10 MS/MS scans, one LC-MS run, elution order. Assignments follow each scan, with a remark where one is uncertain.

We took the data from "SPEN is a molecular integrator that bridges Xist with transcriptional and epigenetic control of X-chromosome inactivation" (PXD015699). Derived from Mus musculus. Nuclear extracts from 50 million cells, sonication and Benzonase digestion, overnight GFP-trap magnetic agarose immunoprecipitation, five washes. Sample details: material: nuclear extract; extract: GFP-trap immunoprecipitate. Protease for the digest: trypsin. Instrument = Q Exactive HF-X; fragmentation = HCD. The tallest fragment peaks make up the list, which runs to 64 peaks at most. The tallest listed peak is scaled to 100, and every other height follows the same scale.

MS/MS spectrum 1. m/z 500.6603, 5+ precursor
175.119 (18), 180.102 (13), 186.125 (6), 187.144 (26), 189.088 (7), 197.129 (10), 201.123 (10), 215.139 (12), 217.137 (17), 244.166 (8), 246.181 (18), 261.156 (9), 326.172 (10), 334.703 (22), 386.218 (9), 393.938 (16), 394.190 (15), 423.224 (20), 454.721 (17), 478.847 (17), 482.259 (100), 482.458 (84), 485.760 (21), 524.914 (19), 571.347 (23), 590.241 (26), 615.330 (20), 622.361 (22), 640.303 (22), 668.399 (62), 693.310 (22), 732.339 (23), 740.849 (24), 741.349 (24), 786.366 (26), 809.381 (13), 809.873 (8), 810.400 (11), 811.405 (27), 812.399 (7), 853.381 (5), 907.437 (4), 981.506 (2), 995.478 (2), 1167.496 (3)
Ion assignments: 246.181 [y2 +VK], 571.347 [y5 +PVE], 668.399 [y6 +P], 334.703 [y6^2], 186.125 [b2 +KG], 740.849 [b13^2], 809.381 [b14^2 +H], 732.339 [b13-NH3^2], 907.437 [b16-H2O^2], 326.172 [int(PVE)], 423.224 [int(PPVE)], 741.349 [b13^2 iso1]
Candidate peptides:
1) KGKPHGSRWDDESHITPPVEVK (fairly confident, 90%)
Modified residues: none
Theoretical neutral mass: 2498.2666 Da
Intensity explained: 28%
Cleavages seen: 6 of 21
Observed mass: 2498.265 Da

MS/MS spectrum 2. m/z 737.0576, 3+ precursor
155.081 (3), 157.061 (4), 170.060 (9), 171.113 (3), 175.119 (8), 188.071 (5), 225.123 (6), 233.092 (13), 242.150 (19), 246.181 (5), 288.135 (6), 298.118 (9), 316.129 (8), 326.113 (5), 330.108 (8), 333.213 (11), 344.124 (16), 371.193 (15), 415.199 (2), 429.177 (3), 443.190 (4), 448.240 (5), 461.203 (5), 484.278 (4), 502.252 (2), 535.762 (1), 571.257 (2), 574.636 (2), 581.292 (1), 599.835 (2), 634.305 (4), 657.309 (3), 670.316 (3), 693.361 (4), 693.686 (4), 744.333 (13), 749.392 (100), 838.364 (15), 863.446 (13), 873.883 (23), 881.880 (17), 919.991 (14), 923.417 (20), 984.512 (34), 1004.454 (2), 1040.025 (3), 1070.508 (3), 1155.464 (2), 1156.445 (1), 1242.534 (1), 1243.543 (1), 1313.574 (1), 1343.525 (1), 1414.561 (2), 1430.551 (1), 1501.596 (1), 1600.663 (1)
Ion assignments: 175.119 [y1 +R], 749.392 [y13^2], 863.446 [y15^2 +LD], 919.991 [y16^2 +L], 984.512 [y17^2 +E], 242.150 [b2 +LQ], 371.193 [b3 +E], 484.278 [b4 +L], 1040.025 [y18-NH3^2], 225.123 [b2-NH3], 171.113 [int(AV)]
Candidate peptides:
1) LQELLDPSPQRDSQAVKER (fairly confident, 90%)
Modified residues: none
Theoretical neutral mass: 2208.1499 Da
Intensity explained: 46%
Cleavages seen: 5 of 18
Protein match: Zinc finger protein 263 (Znf263, Q8CF60)
Taxon: Mus musculus
Observed mass: 2208.151 Da

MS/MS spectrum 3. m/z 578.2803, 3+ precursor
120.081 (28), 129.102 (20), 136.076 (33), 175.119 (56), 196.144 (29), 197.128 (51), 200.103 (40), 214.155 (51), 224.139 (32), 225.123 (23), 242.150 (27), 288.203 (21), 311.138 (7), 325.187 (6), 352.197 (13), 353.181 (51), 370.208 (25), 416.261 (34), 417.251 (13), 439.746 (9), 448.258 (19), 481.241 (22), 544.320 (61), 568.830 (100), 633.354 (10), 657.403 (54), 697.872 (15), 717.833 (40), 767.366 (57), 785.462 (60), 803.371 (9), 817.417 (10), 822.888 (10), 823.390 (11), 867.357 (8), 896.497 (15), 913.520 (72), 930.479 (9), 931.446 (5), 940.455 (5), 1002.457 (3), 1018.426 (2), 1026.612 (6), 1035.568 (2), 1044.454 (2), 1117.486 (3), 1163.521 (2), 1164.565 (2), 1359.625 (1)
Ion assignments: 175.119 [y1 +R], 417.251 [y3 +LE], 1044.454 [y9], 717.833 [y12^2 +SFR], 767.366 [y13^2 +V], 200.103 [b2 +AQ], 822.888 [y14-NH3^2], 120.081 [immonium F], 823.390 [y14-NH3^2 iso1]
Candidate peptides:
1) AQVSFRNPEGDDLER (fairly confident, 90%)
Modified residues: none
Theoretical neutral mass: 1731.8176 Da
Intensity explained: 22%
Cleavages seen: 5 of 14
Protein match: MORC family CW-type zinc finger protein 4 (Morc4, Q8BMD7)
Taxon: Mus musculus
Observed mass: 1731.819 Da
Probable second peptide in the scan: QLQQLQQLR/2 at m/z 577.84, with 242.150 [b2], 288.203 [y2], 370.208 [b3], 416.261 [y3], 544.320 [y4], 657.403 [y5], 785.462 [y6], 913.520 [y7]

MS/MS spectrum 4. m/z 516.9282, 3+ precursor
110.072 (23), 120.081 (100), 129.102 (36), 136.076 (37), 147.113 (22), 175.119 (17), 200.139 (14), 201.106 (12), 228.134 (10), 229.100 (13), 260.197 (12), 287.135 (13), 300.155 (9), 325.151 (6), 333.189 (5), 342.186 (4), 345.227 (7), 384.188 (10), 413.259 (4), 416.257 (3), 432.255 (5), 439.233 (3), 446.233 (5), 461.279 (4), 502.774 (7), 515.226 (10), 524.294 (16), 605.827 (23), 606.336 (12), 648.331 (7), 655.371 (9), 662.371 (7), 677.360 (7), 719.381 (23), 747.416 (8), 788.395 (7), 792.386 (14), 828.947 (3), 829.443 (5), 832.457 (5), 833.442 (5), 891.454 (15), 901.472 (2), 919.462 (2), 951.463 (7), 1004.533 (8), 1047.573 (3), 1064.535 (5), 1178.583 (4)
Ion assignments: 175.119 [y1 +R], 333.189 [y3 +TG], 461.279 [y4 +K], 677.360 [y6 +SE], 792.386 [y7 +D], 891.454 [y8 +V], 446.233 [y8^2], 1004.533 [y9 +I], 502.774 [y9^2]
Candidate peptides:
1) NMDAIIVDSEKTGR (fairly confident, 90%)
Modified residues: none
Theoretical neutral mass: 1547.7614 Da
Intensity explained: 14%
Cleavages seen: 7 of 13
Protein match: Structural maintenance of chromosomes protein 1A (Smc1a, Q9CU62)
Taxon: Mus musculus
Observed mass: 1547.763 Da

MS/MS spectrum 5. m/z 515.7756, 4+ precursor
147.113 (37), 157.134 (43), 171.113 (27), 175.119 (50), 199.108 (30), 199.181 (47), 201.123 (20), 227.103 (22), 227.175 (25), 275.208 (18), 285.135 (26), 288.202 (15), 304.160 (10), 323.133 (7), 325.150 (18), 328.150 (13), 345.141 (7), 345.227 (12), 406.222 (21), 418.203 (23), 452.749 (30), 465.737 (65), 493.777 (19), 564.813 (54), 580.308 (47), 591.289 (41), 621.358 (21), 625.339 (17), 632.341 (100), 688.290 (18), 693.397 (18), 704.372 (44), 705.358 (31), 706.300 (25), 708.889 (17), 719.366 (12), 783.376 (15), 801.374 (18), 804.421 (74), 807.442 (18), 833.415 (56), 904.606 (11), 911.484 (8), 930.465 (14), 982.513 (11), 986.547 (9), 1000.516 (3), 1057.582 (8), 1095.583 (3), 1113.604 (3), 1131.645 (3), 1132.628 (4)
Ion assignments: 147.113 [y1 +K], 275.208 [y2 +K], 986.547 [y8], 493.777 [y8^2], 1057.582 [y9 +A], 564.813 [y10^2 +A], 621.358 [y11^2 +L], 706.300 [b6], 688.290 [b6-H2O], 345.141 [b6-NH3^2], 801.374 [b7-H2O]
Candidate peptides:
1) EFKGDEILAATMRPPEKK (fairly confident, 90%)
Modified residues: none
Theoretical neutral mass: 2059.0772 Da
Intensity explained: 18%
Cleavages seen: 7 of 17
Protein match: RING-type E3 ubiquitin-protein ligase PPIL2 (Ppil2, Q9D787)
Taxon: Mus musculus
Observed mass: 2059.073 Da
Probable second peptide in the scan: TPELTWER/2 at m/z 516.26, with 175.119 [y1], 199.108 [b2], 304.160 [y2], 328.150 [b3], 591.289 [y4], 704.372 [y5], 833.415 [y6], 930.465 [y7]

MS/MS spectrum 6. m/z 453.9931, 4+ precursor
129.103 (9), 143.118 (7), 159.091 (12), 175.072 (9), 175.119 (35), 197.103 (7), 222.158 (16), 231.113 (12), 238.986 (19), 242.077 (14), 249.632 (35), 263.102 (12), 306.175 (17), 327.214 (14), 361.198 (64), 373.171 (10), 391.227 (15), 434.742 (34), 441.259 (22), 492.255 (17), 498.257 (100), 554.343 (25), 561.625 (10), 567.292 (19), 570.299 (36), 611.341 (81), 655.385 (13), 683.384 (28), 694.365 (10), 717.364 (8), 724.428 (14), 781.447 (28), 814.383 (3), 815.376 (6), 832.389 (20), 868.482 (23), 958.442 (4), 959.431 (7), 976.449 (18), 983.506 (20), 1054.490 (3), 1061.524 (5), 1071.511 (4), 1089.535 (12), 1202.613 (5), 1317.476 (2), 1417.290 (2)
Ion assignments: 175.119 [y1 +R], 361.198 [y2 +W], 498.257 [y3 +H], 249.632 [y3^2], 611.341 [y4 +L], 306.175 [y4^2], 724.428 [y5 +L], 781.447 [y6 +G], 391.227 [y6^2], 868.482 [y7 +S], 434.742 [y7^2], 983.506 [y8 +D], 492.255 [y8^2], 567.292 [y14^3], 327.214 [b3 +LGR], 554.343 [b5 +VQ], 683.384 [b6 +E], 1089.535 [b10], 1202.613 [b11 +L], 143.118 [a2], 655.385 [a6], 263.102 [int(FD)], 373.171 [int(DSGL)], 441.259 [int(GRVQ)], 159.091 [immonium W]
Candidate peptides:
1) LGRVQEFDSGLLHWR (confident, 99%)
Modified residues: none
Theoretical neutral mass: 1811.9431 Da
Intensity explained: 75%
Cleavages seen: 12 of 14
Protein match: AT-rich interactive domain-containing protein 1A (Arid1a, A2BH40)
Taxon: Mus musculus
Observed mass: 1811.943 Da

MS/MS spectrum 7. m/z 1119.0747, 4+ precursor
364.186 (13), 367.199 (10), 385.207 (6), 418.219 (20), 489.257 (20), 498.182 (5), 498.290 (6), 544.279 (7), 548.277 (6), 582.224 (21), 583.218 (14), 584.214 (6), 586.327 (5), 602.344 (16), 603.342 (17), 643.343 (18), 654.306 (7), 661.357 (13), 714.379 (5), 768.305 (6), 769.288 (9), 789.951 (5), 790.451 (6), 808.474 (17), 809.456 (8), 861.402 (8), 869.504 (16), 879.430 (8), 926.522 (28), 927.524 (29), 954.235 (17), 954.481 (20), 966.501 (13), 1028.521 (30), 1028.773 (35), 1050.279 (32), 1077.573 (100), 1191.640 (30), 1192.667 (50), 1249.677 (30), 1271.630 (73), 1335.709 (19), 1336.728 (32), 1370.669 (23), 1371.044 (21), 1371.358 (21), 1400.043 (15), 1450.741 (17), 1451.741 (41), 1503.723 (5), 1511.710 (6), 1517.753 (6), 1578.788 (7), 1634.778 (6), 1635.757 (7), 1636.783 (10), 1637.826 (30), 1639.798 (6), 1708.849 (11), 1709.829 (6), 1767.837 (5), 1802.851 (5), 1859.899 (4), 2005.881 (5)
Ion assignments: 808.474 [y6], 1077.573 [y9 +PGD], 603.342 [y10^2 +K], 789.951 [y13^2 +FLL], 364.186 [b3 +LYS], 661.357 [b6 +PTV], 1271.630 [b23^2], 544.279 [b5-H2O], 643.343 [b6-H2O], 385.207 [int(SPTV)], 790.451 [y13^2 iso1]
Candidate peptides:
1) LYSPTVPLAHEYSVESEDRIGTPTHDFLLKPGDLLYFPR (tentative, 60%)
Observed mass: 4472.270 Da

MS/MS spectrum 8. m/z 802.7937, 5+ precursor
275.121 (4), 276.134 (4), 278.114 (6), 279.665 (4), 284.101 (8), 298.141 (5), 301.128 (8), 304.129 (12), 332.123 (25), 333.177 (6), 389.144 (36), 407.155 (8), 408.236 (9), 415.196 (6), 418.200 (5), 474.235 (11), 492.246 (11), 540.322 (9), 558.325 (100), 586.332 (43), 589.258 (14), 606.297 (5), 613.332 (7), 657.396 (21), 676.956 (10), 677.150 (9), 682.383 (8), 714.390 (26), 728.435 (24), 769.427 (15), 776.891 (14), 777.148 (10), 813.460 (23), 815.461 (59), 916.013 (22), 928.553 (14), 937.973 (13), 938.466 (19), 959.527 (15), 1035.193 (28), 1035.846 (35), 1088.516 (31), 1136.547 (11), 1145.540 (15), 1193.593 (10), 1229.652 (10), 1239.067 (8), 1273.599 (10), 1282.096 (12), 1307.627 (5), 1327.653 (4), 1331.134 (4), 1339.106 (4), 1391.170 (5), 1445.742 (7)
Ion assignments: 333.177 [y3 +EGK], 558.325 [y5 +PK], 279.665 [y5^2], 657.396 [y6 +V], 728.435 [y7 +A], 815.461 [y8 +S], 408.236 [y8^2], 928.553 [y9 +I], 1229.652 [y11 +WD], 1445.742 [y13 +CL], 1136.547 [y21^2], 1035.193 [y29^3], 407.155 [b4], 1391.170 [b26^2], 540.322 [y5-H2O], 332.123 [b3-H2O], 389.144 [b4-H2O], 589.258 [b6-H2O], 278.114 [int(GYG)], 301.128 [int(WN)], 415.196 [int(LWD)], 606.297 [int(PNLSGH)]
Candidate peptides:
1) EGYGLSWNPNLSGHLLSASDDHTICLWDISAVPKEGK (fairly confident, 90%)
Modified residues: none
Theoretical neutral mass: 4008.9316 Da
Intensity explained: 49%
Cleavages seen: 11 of 36
Protein match: Histone-binding protein RBBP4 (Rbbp4, Q60972)
Taxon: Mus musculus
Observed mass: 4008.932 Da

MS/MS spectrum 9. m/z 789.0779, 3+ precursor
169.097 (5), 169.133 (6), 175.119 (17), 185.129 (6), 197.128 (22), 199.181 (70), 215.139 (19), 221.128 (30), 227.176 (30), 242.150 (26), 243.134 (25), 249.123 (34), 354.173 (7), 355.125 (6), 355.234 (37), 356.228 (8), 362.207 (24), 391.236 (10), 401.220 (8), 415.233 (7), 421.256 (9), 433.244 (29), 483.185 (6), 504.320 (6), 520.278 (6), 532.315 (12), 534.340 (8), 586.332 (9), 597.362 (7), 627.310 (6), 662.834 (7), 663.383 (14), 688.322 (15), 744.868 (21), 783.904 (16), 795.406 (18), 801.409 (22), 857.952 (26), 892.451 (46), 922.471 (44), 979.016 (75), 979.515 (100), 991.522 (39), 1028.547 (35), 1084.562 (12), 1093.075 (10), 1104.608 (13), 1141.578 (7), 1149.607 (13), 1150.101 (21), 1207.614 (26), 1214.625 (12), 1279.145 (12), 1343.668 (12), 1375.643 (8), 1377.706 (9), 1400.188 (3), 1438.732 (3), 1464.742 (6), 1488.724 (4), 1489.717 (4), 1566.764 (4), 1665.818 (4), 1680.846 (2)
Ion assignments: 175.119 [y1 +R], 421.256 [y3 +FV], 534.340 [y4 +L], 663.383 [y5 +E], 892.451 [y7 +ND], 991.522 [y8 +V], 1104.608 [y9 +I], 1207.614 [y10 +C], 1464.742 [y13 +SGL], 1665.818 [y15 +SN], 249.123 [b2 +TF], 362.207 [b3 +I], 433.244 [b4 +A], 532.315 [b5 +V], 415.233 [b4-H2O], 221.128 [a2], 504.320 [a5]
Candidate peptides:
1) TFIAVPASNSGLCIVNDELFVR (confident, 99%)
Modified residues: none
Theoretical neutral mass: 2364.2148 Da
Intensity explained: 28%
Cleavages seen: 14 of 21
Protein match: Nuclear RNA export factor 1 (Nxf1, Q99JX7)
Taxon: Mus musculus
Observed mass: 2364.212 Da
Probable second peptide in the scan: LLQLEEENQVLELLIHRDGDFQELMK/4 at m/z 788.91, with 227.176 [b2], 355.234 [b3], 391.236 [y3], 520.278 [y4], 597.362 [b5], 795.406 [y6], 1375.643 [y11], 1488.724 [y12]

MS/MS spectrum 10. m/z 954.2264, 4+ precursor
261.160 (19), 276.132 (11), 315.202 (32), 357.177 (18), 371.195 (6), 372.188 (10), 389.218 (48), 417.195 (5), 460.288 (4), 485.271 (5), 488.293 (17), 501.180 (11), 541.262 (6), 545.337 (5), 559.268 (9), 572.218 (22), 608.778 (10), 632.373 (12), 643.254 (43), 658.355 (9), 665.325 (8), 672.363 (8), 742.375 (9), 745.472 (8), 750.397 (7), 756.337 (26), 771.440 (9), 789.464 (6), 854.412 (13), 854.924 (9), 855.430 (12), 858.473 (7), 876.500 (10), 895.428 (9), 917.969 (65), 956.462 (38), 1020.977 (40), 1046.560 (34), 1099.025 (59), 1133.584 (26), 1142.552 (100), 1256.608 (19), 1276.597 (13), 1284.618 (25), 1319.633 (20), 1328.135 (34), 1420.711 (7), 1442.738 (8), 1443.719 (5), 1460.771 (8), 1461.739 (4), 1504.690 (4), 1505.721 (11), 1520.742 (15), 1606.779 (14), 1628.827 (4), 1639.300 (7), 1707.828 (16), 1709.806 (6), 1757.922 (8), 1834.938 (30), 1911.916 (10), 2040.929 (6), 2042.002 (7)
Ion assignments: 545.337 [y4], 632.373 [y5 +S], 876.500 [y7 +ML], 1133.584 [y9 +QE], 1505.721 [y12 +QED], 1606.779 [y13 +T], 1707.828 [y14 +T], 854.412 [y14^2], 1911.916 [y16 +GF], 956.462 [y16^2], 2040.929 [y17 +E], 1020.977 [y17^2], 1099.025 [y19^2 +GV], 1142.552 [y20^2 +S], 1284.618 [y23^2 +GNL], 1328.135 [y24^2 +S], 261.160 [b2 +LF], 389.218 [b3 +Q], 488.293 [b4 +V], 789.464 [b7 +STL], 1046.560 [b10 +DAA], 858.473 [y7-H2O], 1319.633 [y24-NH3^2], 1504.690 [y28-NH3^2], 372.188 [b3-NH3], 658.355 [b6-H2O], 771.440 [b7-H2O], 371.195 [int(LDAA)]
Candidate peptides:
1) LFQVSTLDAALSGNLSGVEGFTTQEDQEMLSRIEK (confident, 99%)
Modified residues: none
Theoretical neutral mass: 3812.8778 Da
Intensity explained: 56%
Cleavages seen: 18 of 34
Protein match: DNA replication licensing factor MCM5 (Mcm5, P49718)
Taxon: Mus musculus
Observed mass: 3812.876 Da